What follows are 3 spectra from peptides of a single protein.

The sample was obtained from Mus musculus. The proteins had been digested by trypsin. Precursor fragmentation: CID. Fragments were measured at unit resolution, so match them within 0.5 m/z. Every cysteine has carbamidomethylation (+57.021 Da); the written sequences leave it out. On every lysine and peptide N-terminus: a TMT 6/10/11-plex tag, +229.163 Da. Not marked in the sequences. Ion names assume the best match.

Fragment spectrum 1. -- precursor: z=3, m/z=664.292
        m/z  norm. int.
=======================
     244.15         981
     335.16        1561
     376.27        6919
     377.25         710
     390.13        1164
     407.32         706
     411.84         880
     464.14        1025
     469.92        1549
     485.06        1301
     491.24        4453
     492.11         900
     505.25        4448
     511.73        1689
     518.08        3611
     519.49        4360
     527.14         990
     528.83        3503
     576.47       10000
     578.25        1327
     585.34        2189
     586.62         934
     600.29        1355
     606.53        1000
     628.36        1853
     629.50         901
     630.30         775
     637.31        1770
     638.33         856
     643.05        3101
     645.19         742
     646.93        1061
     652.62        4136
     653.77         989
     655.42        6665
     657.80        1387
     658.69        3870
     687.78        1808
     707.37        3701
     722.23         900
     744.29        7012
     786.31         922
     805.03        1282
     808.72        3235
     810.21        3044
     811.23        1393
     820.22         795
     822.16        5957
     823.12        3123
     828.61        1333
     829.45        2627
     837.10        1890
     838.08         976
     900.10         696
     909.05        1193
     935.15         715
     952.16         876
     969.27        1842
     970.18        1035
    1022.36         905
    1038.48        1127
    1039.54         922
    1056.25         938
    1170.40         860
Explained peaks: [(335.16, "y2 +CR"), (578.25, "y4 +NE"), (822.16, "y6 +DE"), (935.15, "y7 +L"), (1022.36, "y8 +S"), (511.73, "y8²⁺"), (969.27, "b6"), (1056.25, "b7 +S"), (528.83, "b7²⁺"), (828.61, "b12²⁺"), (909.05, "b13²⁺ +C"), (411.84, "y6²⁺ or b5²⁺"), (464.14, "y3 or b2"), (585.34, "y9²⁺ or b8²⁺"), (643.05, "b9²⁺ or y10²⁺"), (823.12, "y6+i"), (970.18, "b6+i")]
Top candidate: YAQDDFSLDENECR
Estimated confidence: almost certain, 99%
Also possible: none

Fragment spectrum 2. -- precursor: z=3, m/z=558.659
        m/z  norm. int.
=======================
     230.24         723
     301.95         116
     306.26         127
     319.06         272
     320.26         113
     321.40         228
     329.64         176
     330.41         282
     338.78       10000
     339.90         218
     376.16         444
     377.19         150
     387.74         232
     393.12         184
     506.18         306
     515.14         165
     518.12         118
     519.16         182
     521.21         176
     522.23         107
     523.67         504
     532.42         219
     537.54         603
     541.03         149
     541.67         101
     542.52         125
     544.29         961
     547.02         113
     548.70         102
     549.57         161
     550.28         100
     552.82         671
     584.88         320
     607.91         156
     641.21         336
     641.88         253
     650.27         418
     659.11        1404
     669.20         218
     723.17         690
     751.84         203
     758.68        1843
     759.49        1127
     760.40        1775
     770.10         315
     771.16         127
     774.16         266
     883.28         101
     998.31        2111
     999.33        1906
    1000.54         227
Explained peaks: [(376.16, "y1 +K"), (532.42, "y2 +R"), (338.78, "y4²⁺ +GS"), (584.88, "y8²⁺"), (506.18, "b2 +YI"), (669.20, "b3 +Y"), (770.10, "b4 +T"), (998.31, "b6 +ID"), (659.11, "y4-NH3"), (377.19, "y1+i"), (771.16, "b4+i")]
Top candidate: YIYTIDGSRK
Estimated confidence: almost certain, 99%
Also possible: none

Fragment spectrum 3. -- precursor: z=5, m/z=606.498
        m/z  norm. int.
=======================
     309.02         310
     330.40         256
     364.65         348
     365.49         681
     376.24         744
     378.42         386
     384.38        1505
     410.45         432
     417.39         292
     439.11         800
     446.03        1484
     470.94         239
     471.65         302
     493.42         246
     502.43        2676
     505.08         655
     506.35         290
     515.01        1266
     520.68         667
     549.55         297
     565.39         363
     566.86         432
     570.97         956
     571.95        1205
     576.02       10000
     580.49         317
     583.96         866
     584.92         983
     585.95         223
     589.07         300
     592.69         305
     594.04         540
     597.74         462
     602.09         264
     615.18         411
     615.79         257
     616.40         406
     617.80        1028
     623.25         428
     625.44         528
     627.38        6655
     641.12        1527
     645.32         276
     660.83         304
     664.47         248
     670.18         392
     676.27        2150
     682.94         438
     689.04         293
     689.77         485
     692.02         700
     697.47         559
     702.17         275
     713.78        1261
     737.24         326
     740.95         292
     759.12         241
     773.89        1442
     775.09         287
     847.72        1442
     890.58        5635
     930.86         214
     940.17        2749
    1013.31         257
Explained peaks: [(376.24, "y1 +K"), (446.03, "y6²⁺"), (502.43, "y7²⁺ +I"), (576.02, "y8²⁺ +F"), (940.17, "b14²⁺"), (890.58, "y6 or b13²⁺")]
Top candidate: QVTCLHDFFGDDDVFIACGPEK
Estimated confidence: almost certain, 99%
Also possible: none

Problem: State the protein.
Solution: Neuronal migration protein doublecortin (Dcx, O88809).

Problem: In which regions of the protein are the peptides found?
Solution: YIYTIDGSRK (103-112), QVTCLHDFFGDDDVFIACGPEK (235-256), YAQDDFSLDENECR (259-272).

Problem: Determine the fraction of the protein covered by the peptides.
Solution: 46 of the 366 residues, or 13%.